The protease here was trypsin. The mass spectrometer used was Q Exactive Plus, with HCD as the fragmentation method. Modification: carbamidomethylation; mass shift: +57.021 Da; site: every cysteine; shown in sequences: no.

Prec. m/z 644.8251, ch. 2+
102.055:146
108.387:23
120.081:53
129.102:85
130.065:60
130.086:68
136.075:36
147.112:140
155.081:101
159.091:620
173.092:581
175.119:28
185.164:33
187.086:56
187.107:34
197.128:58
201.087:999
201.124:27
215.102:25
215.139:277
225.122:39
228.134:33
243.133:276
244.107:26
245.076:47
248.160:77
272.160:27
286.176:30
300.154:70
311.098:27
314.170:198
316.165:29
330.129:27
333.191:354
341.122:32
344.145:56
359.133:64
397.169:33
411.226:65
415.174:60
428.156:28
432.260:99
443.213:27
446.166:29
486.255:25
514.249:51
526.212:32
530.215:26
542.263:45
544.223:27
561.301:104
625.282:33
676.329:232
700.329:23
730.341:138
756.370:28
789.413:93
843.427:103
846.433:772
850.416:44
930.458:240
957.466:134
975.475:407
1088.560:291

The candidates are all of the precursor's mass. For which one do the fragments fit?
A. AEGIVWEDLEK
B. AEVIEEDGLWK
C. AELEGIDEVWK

Candidate C.

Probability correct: 99%
Marked peaks: y_1 147.112, y_2 333.191, y_3 432.260, y_4 561.301, y_5 676.329, y_6 789.413, y_7 846.433, y_8 975.475, y_9 1088.560, b_2 201.087, b_3 314.170, b_4 443.213, y_1-H2O 129.102, y_1-NH3 130.086, y_2-NH3 316.165, y_8-H2O 957.466, a_2 173.092, a_3 286.176, int(EL-CO) 215.139, int(EL-H2O) 225.122, int(EL) 243.133, int(DE) 245.076, int(LEG) 300.154, int(DEV) 344.145, immonium E 102.055, immonium W 159.091